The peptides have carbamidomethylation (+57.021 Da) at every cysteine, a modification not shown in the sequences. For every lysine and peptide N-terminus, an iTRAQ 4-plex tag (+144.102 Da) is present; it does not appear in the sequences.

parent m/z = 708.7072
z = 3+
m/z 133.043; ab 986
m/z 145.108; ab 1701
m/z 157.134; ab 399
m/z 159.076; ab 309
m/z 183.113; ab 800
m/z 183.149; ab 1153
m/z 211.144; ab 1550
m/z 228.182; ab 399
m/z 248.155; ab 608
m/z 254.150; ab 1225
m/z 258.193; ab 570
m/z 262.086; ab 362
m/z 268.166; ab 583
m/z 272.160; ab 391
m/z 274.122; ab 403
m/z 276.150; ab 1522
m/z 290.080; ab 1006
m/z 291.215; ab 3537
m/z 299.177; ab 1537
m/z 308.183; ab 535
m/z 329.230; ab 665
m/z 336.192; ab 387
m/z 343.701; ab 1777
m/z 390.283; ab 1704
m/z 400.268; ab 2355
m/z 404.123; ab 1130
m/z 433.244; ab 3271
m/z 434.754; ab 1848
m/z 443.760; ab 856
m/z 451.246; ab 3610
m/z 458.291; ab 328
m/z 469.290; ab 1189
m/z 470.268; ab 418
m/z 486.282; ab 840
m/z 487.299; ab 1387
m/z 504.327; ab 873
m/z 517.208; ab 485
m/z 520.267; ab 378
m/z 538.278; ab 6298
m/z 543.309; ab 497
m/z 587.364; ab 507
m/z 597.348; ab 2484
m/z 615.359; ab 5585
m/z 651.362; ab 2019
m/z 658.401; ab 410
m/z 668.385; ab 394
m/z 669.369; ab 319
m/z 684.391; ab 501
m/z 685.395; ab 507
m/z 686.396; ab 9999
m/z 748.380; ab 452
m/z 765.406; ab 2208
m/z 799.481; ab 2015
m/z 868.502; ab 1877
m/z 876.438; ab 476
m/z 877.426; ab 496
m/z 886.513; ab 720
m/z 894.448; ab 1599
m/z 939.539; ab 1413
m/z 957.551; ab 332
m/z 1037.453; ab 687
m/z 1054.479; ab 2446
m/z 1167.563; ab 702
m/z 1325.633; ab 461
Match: IAASQAISALCENLSCK
Probability: 99%
Modifications: only the fixed ones | Molecular formula: C83[13C]6H154N24[15N]2O29S2 | Precursor error: +1.8 ppm | Intensity explained: 74% | Bonds covered: 16 of 16 | Measured neutral mass: 2123.100 Da | Stretches of unproven order: none
Ions assigned: {"291.22": "y(1)+", "451.25": "y(2)+", "538.28": "y(3)+", "651.36": "y(4)+", "765.41": "y(5)+", "894.45": "y(6)+", "1054.48": "y(7)+", "1167.56": "y(8)+", "1325.63": "y(10)+", "258.19": "b(1)+", "329.23": "b(2)+", "400.27": "b(3)+", "487.30": "b(4)+", "615.36": "b(5)+", "686.40": "b(6)+", "799.48": "b(7)+", "886.51": "b(8)+", "957.55": "b(9)+", "520.27": "y(3)-H2O+", "748.38": "y(5)-NH3+", "876.44": "y(6)-H2O+", "877.43": "y(6)-NH3+", "1037.45": "y(7)-NH3+", "469.29": "b(4)-H2O+", "597.35": "b(5)-H2O+", "668.39": "b(6)-H2O+", "669.37": "b(6)-NH3+", "868.50": "b(8)-H2O+", "939.54": "b(9)-H2O+", "587.36": "a(5)+", "658.40": "a(6)+", "159.08": "internal AS", "254.15": "internal AIS-H2O", "262.09": "internal CE-CO", "272.16": "internal AIS", "274.12": "internal LC", "290.08": "internal CE", "404.12": "internal CEN", "517.21": "internal LCEN", "133.04": "imm C(cam)", "145.11": "tag ion"}

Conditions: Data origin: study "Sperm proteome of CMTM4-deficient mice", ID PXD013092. The sample derives from Mus musculus. The sample: material: sperm; itraq mix: Cmtm4 knockout and wild type. Digestion was done with trypsin. The mass spectrometer was Q Exactive.